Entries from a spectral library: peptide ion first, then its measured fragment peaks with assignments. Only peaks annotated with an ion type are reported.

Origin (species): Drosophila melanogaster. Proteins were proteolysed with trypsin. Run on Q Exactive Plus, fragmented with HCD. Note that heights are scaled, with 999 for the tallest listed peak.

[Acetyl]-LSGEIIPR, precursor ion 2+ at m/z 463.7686
70.066 (312) <imm. P>
84.045 (91) <imm. E-H2O>
86.097 (999) <imm. L/I>
102.055 (123) <imm. E>
112.087 (36) <imm. R-NH3>
128.107 (737) <a(1)>
175.119 (137) <y(1)>
215.139 (208) <a(2)>
225.124 (98) <b(2)-H2O>
243.134 (114) <b(2)>
255.145 (46) <y(2)-NH3>
272.172 (140) <y(2)>
274.104 (28) <int. SGE>
282.145 (36) <b(3)-H2O>
385.256 (108) <y(3)>
429.198 (46) <b(4)>
498.340 (164) <y(4)>
627.384 (59) <y(5)>
684.404 (407) <y(6)>
771.436 (262) <y(7)>
Certainty: 0.85